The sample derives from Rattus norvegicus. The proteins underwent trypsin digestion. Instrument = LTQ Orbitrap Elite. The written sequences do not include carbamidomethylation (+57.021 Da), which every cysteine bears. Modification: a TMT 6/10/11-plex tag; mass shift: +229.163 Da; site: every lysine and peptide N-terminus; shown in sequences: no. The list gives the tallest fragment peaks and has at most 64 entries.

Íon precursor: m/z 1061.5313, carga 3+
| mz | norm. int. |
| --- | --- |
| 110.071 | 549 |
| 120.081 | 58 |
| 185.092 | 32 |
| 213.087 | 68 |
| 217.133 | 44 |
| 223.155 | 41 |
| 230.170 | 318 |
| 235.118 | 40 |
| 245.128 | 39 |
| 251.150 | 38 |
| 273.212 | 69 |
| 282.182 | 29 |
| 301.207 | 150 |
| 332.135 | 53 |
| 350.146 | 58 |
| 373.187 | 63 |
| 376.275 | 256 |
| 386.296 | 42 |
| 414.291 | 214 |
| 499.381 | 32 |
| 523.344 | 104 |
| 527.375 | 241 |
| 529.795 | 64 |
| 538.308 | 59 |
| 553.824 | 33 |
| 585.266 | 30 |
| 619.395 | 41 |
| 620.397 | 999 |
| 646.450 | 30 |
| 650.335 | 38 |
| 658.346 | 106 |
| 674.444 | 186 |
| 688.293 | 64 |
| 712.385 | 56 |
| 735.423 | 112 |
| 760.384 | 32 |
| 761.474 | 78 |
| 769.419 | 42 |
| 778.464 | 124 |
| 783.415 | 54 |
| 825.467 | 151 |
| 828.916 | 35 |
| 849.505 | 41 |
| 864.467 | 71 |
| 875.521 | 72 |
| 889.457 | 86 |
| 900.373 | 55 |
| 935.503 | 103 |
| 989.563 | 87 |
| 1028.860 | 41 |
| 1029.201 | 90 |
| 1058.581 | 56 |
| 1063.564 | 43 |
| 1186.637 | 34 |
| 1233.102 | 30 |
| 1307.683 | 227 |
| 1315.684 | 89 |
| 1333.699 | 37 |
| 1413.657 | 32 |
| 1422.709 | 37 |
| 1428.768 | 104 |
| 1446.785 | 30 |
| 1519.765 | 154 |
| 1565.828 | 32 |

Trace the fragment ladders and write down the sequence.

The precursor ion (m/z 1061.5313, charge 3+) has a neutral mass of 3181.572 Da.

y ions, from the C-terminus, starting at water plus a proton (19.018):
y1 376.275: +357.257 = K(+229.16)
y2 523.344: +147.069 = F
y3 620.397: +97.053 = P
y4 735.423: +115.026 = D
y5 864.467: +129.044 = E
y6 935.503: +71.036 = A
y7 1063.564: +128.061 = Q
y9 1307.683: +244.119 = tentatively F + P, or L/I + M, order unknown
y10 1422.709: +115.026 = D
y11 1519.765: +97.056 = P
Last y -> MH+ (whole peptide): 1662.81 = a gap of unknown composition

The b ions, taken from the N-terminus, build up from a proton (1.007):
b1 301.207: +300.200 = A with the terminal +229.16
b2 414.291: +113.084 = L/I
b3 527.375: +113.084 = L/I
b4 674.444: +147.069 = F
b5 761.474: +87.030 = S
b6 875.521: +114.047 = N
b7 989.563: +114.042 = N
b? 1413.657: +424.094 = a gap of unknown composition

Across the two ladders, b 1413.657 to the complement of y 1519.765: 250.16 = a gap of unknown composition

Sequence with mass gaps: ALLFSNN[424.094 Da][250.16 Da]PD[244.119 Da]QAEDPFK. Each L may be isoleucine.

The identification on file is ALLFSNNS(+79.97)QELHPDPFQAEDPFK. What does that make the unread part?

424.094 Da is S(+79.97)QE, whose residues add up to 424.100.
250.16 Da is LH, whose residues add up to 250.143.
244.119 Da is PF, whose residues add up to 244.121.
The peptide's calculated mass is 3181.553 Da.

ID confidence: confident, 99%
Explained peaks: 620.397 y3, 110.071 Imm-H, 230.170 tag ion, 376.275 y1, 527.375 b3, 1307.683 y9, 414.291 b2, 674.444 b4, 1519.765 y11, 301.207 b1, 735.423 y4, 523.344 y2, 1428.768 b11-H3PO4, 935.503 y6, 1029.201 precursor-H3PO4+++ 13C, 1315.684 b10-H3PO4, 989.563 b7, 889.457 b14-H3PO4++, 761.474 b5, 875.521 b6, 864.467 y5, 273.212 a1, 213.087 int. PD, 688.293 int. PFQAED, 373.187 int. PFQ, 350.146 int. HPD, 120.081 Imm-F, 1058.581 b8-H3PO4, 783.415 b12-H3PO4++, 217.133 int. PF-CO, 1063.564 y7, 386.296 a2, 223.155 int. LH-CO, 1028.860 precursor-H3PO4+++, 235.118 int. HP, 245.128 int. PF, 251.150 int. LH, 1422.709 y10, 828.916 y12++, 1186.637 b9-H3PO4, 185.092 int. PD-CO, 1565.828 b12-H3PO4, 1413.657 b10, 760.384 y11++, 499.381 a3, 646.450 a4, 1233.102 b20-H3PO4++, 585.266 int. PDPFQ